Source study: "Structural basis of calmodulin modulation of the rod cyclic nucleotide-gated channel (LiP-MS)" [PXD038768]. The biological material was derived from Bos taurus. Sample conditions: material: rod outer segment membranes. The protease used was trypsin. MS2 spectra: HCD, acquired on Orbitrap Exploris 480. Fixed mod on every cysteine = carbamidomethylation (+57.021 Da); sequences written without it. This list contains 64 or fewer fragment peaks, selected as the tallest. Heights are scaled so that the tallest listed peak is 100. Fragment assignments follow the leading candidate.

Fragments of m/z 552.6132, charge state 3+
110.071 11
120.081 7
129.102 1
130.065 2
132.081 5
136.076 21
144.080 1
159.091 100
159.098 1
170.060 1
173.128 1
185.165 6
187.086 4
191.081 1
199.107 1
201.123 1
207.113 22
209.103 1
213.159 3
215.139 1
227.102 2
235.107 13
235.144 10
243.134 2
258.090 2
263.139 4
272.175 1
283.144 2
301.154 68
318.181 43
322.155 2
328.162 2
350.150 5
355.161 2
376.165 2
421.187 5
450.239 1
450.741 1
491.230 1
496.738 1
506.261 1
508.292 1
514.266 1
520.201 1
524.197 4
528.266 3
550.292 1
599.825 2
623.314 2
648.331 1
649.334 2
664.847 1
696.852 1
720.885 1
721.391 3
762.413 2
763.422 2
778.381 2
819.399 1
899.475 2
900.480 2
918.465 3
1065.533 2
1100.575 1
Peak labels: nothing assigned
Sequence: unidentified